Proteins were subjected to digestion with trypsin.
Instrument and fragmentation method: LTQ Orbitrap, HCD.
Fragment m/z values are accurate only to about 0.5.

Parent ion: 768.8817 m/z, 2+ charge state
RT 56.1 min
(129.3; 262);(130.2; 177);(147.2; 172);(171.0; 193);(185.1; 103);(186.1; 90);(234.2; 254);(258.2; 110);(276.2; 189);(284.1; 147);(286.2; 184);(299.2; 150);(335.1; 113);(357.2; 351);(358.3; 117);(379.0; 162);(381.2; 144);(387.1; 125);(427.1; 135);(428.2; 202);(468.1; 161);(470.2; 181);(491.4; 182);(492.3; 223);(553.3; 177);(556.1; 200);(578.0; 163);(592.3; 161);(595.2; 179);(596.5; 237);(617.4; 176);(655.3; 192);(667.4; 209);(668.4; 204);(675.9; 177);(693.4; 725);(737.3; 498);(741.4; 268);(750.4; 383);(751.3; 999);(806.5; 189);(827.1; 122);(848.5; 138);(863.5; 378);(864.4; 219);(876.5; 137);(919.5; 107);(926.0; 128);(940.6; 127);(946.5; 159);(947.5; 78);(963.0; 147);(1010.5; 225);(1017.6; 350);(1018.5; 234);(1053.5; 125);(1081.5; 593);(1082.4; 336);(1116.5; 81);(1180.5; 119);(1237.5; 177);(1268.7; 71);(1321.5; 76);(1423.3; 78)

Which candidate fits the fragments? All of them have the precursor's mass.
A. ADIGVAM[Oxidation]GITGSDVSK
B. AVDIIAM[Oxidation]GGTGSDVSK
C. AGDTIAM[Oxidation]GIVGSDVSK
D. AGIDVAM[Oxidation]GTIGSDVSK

Option A. Matched b and y ion counts: 12 for A, 7 for B, 6 for C and 10 for D.

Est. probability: 99%
Identified fragments: 147.2 -> y1, 234.2 -> y2, 357.2 -> b4, 358.3 -> b4 13C, 428.2 -> a5, 592.3 -> y6, 675.9 -> y14^2+, 693.4 -> y7, 806.5 -> y8, 863.5 -> y9, 864.4 -> y9 13C, 1010.5 -> y10, 1081.5 -> y11, 1082.4 -> y11 13C, 1180.5 -> y12, 1237.5 -> y13